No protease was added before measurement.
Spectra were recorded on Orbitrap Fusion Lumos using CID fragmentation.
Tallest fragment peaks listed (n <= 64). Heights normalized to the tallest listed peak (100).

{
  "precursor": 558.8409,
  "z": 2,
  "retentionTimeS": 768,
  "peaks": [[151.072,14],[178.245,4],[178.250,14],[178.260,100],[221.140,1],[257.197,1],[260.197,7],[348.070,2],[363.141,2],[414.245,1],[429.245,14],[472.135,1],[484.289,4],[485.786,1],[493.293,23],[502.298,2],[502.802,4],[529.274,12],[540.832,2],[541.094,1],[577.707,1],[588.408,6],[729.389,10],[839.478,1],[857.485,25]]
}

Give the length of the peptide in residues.
9 residues in total.

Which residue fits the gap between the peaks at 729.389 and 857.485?
Gap of 128.096 observed, consistent with residue mass 128.095 for lysine (K).

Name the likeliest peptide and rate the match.
* REKDTVKKL (0.98)

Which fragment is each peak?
[(257.197, "int KK"), (260.197, "y2"), (414.245, "b3"), (429.245, "b7 2+"), (484.289, "b8-H2O 2+"), (493.293, "b8 2+"), (529.274, "b4"), (588.408, "y5"), (729.389, "b6"), (839.478, "b7-H2O"), (857.485, "b7")]